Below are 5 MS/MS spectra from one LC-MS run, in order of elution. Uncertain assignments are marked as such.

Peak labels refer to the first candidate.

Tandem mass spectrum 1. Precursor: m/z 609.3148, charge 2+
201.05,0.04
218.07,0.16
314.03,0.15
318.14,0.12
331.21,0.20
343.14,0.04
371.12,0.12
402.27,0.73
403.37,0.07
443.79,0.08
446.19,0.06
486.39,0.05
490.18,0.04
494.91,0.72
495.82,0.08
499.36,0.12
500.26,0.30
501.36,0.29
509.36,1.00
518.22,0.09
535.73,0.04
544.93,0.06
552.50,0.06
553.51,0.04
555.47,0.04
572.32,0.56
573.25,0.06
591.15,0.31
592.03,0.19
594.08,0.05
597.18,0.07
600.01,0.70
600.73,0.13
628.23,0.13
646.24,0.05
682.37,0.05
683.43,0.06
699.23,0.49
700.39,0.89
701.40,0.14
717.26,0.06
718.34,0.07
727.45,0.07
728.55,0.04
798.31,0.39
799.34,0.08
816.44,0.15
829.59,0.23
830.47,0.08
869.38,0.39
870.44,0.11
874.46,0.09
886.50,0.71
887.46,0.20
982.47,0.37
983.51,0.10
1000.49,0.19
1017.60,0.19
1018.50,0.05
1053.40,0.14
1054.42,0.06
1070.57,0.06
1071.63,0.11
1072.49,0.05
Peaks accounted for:
218.07,y2 +AK
331.21,y3 +L
402.27,y4 +A
572.32,y6 +AV
700.39,y7 +Q
829.59,y8 +E
886.50,y9 +G
443.79,y9^2
1017.60,y10 +M
509.36,y10^2
544.93,y11^2 +A
518.22,b5
646.24,b6 +Q
717.26,b7 +A
816.44,b8 +V
1000.49,b10 +AL
555.47,y6-NH3
682.37,y7-H2O
683.43,y7-NH3
1070.57,y11-H2O
314.03,b3-H2O
371.12,b4-H2O
500.26,b5-H2O
628.23,b6-H2O
699.23,b7-H2O
798.31,b8-H2O
982.47,b10-H2O
1053.40,b11-H2O
490.18,a5
869.38,b9-H2O or y9-NH3
1071.63,b11 or y11-NH3
600.01,parent-H2O^2
403.37,y4 iso1
573.25,y6 iso1
701.40,y7 iso1
830.47,y8 iso1
1018.50,y10 iso1
Candidate: Q(+0.98)AMGEQAVALAK
How sure: very high, 99%
Other possibilities: none close

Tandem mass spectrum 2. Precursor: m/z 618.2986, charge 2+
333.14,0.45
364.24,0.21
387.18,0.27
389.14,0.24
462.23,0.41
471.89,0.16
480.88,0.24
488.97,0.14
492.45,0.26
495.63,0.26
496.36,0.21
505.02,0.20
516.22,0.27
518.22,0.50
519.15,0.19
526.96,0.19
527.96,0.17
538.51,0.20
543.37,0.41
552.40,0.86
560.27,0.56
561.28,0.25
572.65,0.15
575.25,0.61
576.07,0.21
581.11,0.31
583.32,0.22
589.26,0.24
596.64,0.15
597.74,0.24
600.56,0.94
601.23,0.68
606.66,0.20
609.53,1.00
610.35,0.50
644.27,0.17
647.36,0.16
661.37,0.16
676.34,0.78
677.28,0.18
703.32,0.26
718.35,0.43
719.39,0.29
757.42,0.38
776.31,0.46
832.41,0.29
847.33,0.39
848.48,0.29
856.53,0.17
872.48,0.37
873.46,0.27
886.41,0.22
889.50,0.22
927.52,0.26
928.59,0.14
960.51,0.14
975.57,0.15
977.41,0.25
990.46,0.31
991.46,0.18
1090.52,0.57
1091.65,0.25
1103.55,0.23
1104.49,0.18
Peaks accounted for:
389.14,y5
518.22,y6 +E
589.26,y7 +A
676.34,y8 +S
872.48,y10 +PV
364.24,b3 +YLS
560.27,b5 +PV
647.36,b6 +S
718.35,b7 +A
847.33,b8 +E
975.57,b10 +GA
1103.55,b11 +Q
886.41,b9-H2O
609.53,parent-H2O^2
519.15,y6 iso1
561.28,b5 iso1
677.28,y8 iso1
1104.49,b11 iso1
Candidate: YLSPVSAEGAQGG
How sure: very high, 99%
Other possibilities: none close

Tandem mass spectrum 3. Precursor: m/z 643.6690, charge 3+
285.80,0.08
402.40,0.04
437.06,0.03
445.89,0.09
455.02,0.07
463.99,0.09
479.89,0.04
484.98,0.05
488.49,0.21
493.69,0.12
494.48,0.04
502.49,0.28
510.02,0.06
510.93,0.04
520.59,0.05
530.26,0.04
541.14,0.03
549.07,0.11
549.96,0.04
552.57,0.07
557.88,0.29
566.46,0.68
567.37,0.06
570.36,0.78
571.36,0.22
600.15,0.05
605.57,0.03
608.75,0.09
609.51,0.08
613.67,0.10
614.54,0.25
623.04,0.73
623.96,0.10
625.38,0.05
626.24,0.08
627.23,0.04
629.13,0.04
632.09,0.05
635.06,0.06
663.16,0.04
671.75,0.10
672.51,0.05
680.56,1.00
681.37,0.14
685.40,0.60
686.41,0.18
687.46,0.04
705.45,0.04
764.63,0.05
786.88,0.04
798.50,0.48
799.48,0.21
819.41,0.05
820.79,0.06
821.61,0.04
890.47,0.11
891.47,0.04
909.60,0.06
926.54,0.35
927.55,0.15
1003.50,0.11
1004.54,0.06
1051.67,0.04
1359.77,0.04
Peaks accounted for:
402.40,y3 +LNR
570.36,y5 +PA
285.80,y5^2
685.40,y6 +D
798.50,y7 +L
926.54,y8 +Q
463.99,y8^2
520.59,y9^2 +L
705.45,b6
819.41,b7 +N
890.47,b8 +A
445.89,b8^2
1003.50,b9 +L
502.49,b9^2
566.46,b10^2 +Q
623.04,b11^2 +L
1359.77,b12 +D
680.56,b12^2
764.63,b14^2 +PA
571.36,y5 iso1
686.41,y6 iso1
799.48,y7 iso1
891.47,b8 iso1
927.55,y8 iso1
1004.54,b9 iso1
Candidate: YNRN(+0.98)GVNALQLDPALNR
How sure: moderate, 70%
Other possibilities: YNRNGVN(+0.98)ALQLDPALNR [very low, 15%]; YN(+0.98)RNGVNALQLDPALNR [very low, 10%]
Localization is not certain.

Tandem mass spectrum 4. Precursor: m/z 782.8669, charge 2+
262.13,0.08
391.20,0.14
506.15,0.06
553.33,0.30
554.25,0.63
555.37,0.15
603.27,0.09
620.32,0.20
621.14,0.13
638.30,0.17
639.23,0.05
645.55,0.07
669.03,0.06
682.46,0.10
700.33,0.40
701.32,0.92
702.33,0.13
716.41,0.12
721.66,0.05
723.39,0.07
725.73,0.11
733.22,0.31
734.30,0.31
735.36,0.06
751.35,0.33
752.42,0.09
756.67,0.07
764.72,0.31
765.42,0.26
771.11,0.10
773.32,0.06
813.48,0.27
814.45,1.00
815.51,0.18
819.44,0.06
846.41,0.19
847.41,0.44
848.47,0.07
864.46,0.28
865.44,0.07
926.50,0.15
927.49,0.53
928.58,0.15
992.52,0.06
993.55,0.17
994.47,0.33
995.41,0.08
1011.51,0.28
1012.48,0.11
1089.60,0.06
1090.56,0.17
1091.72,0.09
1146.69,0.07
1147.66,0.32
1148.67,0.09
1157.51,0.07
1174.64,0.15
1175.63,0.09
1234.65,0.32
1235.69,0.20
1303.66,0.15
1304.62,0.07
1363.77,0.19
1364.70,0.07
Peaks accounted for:
262.13,y2 +SR
391.20,y3 +Q(+0.98)
554.25,y4 +Y
701.32,y5 +F
814.45,y6 +L
927.49,y7 +I
1090.56,y8 +Y
1147.66,y9 +G
1234.65,y10 +S
1363.77,y11 +E
682.46,y11^2
638.30,b6
751.35,b7 +I
864.46,b8 +L
1011.51,b9 +F
1174.64,b10 +Y
1303.66,b11 +Q(+0.98)
620.32,b6-H2O
846.41,b8-H2O
847.41,b8-NH3
993.55,b9-H2O
994.47,b9-NH3
1157.51,b10-NH3
723.39,a7
555.37,y4 iso1
639.23,b6 iso1
702.33,y5 iso1
752.42,b7 iso1
815.51,y6 iso1
848.47,b8-NH3 iso1
865.44,b8 iso1
928.58,y7 iso1
995.41,b9-NH3 iso1
1012.48,b9 iso1
1091.72,y8 iso1
1148.67,y9 iso1
1175.63,b10 iso1
1235.69,y10 iso1
1304.62,b11 iso1
1364.70,y11 iso1
Candidate: NSESGYILFYQ(+0.98)SR
How sure: very high, 98%
Other possibilities: none close

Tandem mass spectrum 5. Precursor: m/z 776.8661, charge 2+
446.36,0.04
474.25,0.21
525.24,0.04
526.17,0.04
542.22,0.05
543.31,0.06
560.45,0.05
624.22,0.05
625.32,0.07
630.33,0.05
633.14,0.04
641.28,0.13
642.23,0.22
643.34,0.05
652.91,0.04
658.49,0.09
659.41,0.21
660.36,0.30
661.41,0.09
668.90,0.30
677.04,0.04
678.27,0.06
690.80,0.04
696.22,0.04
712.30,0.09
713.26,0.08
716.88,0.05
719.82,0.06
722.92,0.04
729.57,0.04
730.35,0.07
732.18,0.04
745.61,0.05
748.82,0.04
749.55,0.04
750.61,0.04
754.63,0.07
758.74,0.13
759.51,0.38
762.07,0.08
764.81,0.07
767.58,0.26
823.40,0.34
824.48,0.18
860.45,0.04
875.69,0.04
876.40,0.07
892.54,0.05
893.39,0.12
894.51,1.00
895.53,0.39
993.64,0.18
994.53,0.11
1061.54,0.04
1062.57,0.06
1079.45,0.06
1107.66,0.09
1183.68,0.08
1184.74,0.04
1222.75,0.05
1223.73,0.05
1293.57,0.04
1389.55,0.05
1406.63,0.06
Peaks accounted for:
474.25,y4
660.36,y5 +W
823.40,y6 +Y
894.51,y7 +A
993.64,y8 +V
1107.66,y9 +N
1222.75,y10 +N(+0.98)
668.90,y11^2 +N
446.36,b4
659.41,b6 +NV
730.35,b7 +A
893.39,b8 +Y
1079.45,b9 +W
1293.57,b11 +DV
1406.63,b12 +L
542.22,b5-H2O
543.31,b5-NH3
641.28,b6-H2O
642.23,b6-NH3
712.30,b7-H2O
1061.54,b9-H2O
1062.57,b9-NH3
1389.55,b12-NH3
661.41,y5 iso1
824.48,y6 iso1
895.53,y7 iso1
994.53,y8 iso1
1223.73,y10 iso1
Candidate: DTNN(+0.98)NVAYWDVLK
How sure: moderate, 75%
Other possibilities: DTN(+0.98)NNVAYWDVLK [very low, 15%]; DTNNN(+0.98)VAYWDVLK [very low, 5%]
Localization is not certain.

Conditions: Organism: Mus musculus. The study maps the protein neighbourhood of the deubiquitinase USP46 by proximity-dependent biotinylation (BioID). Neuro2a cells with a knock-in of wild-type or ΔK92 USP46 fused to the BirA(R118G) biotin ligase were treated with biotin. Biotinylated proteins were pulled down with streptavidin and compared with those from intact Neuro2a cells. Recorded for this sample: strain: Neuro2a; material: cells; treatment: biotin; extract: streptavidin pull-down, SDS-PAGE gel slice, in-gel trypsin digest; method: nanoLC C18, LTQ-Orbitrap Velos Pro, data-dependent CID. The peptides come from proteins digested with trypsin. Fragment masses are of low resolution, good to about 0.5 m/z.